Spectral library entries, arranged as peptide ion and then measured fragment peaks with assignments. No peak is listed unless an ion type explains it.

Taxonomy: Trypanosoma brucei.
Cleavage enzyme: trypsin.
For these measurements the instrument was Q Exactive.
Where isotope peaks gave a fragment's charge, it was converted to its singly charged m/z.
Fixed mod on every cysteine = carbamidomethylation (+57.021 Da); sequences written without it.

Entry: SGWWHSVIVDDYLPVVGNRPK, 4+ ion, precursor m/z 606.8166
117.066 3 a2+
129.103 5 y1-H2O+
136.076 43 imm Y
145.061 4 b2+
147.113 5 y1+
159.092 16 imm W
169.134 12 int PV-CO
197.129 9 int PV
251.103 3 int DY-CO
279.098 3 int DY
330.132 8 int VDD
394.125 9 int DDY
571.331 19 y5+
654.273 10 b5+
670.400 26 y6+
723.297 3 b6-H2O+
741.310 6 b6+
769.471 8 y7+
812.385 11 a7+
822.369 18 b7-H2O+
840.380 13 b7+
866.522 100 y8+
953.460 14 b8+
979.608 7 y9+
1282.587 3 b11+
1372.721 5 y12+
Probability: 99%

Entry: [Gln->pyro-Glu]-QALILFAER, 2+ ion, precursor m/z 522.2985
102.055 3 imm E
175.119 24 y1+
296.159 3 b3+
375.199 15 y3+
381.249 15 a4+
409.244 15 b4+
635.351 100 y5+
748.429 9 y6+
Probability: 90%

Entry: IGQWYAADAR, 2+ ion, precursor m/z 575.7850
101.071 64 imm Q
136.076 76 imm Y
143.118 23 a2+
158.093 17 y1-NH3+
159.092 16 imm W
171.113 18 b2+
175.119 57 y1+
246.156 100 y2+
299.172 28 b3+
432.218 14 y4+
503.257 52 y5+
666.318 70 y6+
852.399 86 y7+
1037.487 36 y9+
Probability: 99%